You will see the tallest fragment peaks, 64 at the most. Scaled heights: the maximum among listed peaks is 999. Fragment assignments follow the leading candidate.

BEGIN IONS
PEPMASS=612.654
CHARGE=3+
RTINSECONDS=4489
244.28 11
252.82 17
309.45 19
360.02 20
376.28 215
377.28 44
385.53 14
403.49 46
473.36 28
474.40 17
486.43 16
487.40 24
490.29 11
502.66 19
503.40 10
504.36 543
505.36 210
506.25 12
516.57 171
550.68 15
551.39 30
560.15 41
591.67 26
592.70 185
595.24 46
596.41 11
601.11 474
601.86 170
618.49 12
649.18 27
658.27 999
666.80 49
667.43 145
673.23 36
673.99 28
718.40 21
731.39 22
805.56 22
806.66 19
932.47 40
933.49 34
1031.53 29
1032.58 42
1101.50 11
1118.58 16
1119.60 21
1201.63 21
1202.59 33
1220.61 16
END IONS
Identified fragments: y1+ (376.28) | y1+ isotope (377.28) | y5++ (403.49) | y2-NH3+ (487.40) | y2+ (504.36) | y2+ isotope (505.36) | b7++ (516.57) | b9-H2O++ (601.11) | b10-H2O++ (658.27) | b10++ (666.80) | y4+ (718.40) | y5+ (805.56) | b6+ (932.47) | b7+ (1031.53) | b8+ (1118.58) | b9-H2O+ (1201.63)
Putative peptide: [TMT6plex]-MEPDDDVSTLQK[TMT6plex] [99%]
Calculated mass: 1834.9388 Da
Matched intensity: 72%
Protein match: Mitogen-activated protein kinase kinase kinase kinase 1 (MAP4K1, Q92918)
Residues: 50-61
Species: Homo sapiens
Precursor neutral mass: 1834.940 Da

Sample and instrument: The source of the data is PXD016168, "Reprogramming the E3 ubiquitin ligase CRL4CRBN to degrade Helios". Taxon: Homo sapiens. Proteins were cut into peptides with trypsin. The instrument in this experiment was Orbitrap Fusion Lumos; ions were fragmented by CID. Fragments were measured at unit resolution, so match them within 0.5 m/z.